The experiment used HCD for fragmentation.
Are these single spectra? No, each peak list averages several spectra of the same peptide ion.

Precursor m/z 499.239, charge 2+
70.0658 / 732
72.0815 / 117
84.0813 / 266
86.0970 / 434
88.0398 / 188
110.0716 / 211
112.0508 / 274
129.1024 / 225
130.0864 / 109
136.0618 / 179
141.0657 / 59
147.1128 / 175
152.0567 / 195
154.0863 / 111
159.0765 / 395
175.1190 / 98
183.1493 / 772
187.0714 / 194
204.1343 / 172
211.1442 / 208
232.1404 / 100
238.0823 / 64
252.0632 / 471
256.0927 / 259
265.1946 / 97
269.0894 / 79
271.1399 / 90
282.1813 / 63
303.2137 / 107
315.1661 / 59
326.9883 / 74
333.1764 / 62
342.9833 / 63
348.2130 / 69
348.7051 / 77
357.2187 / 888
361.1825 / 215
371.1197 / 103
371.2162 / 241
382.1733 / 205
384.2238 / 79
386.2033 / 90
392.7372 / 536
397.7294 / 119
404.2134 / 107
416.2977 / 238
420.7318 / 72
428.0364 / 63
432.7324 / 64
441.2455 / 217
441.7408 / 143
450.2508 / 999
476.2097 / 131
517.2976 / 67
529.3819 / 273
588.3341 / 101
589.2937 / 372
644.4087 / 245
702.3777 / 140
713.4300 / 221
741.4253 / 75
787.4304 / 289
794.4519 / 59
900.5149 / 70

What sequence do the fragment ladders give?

Precursor: m/z 499.239; charge: 2+; neutral mass: 996.463 Da.

y ladder, starting at 19.018 for water plus a proton, read from the C-terminus:
y1 147.1128: +128.0950 = K
y2 303.2137: +156.1009 = R
y3 416.2977: +113.0840 = L/I
y4 529.3819: +113.0842 = L/I
y5 644.4087: +115.0268 = D
Difference between MH+ and the last y ion: 353.06 = residues not identified by this step

So far the sequence reads [gap 353.06]DLLRK, with masses in place of the unread parts. Each L may be isoleucine.

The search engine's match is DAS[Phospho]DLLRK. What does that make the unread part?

The gap of 353.06 is DAS[Phospho], calculated 353.062.
Its calculated mass is 996.464 Da, and the precursor gives 996.463.

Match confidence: 99%
Fragment annotation: 450.2508: precursor-H3PO4++, 357.2187: y6-H3PO4++, 392.7372: y7-H3PO4++, 86.0970: imm L/I, 159.0765: a2, 529.3819: y4, 84.0813: imm K-NH3, 256.0927: b3-H3PO4, 644.4087: y5, 416.2977: y3, 129.1024: y1-H2O, 713.4300: y6-H3PO4, 187.0714: b2, 88.0398: a1, 147.1128: y1, 130.0864: y1-NH3, 303.2137: y2, 371.1197: b4-H3PO4, 265.1946: y4++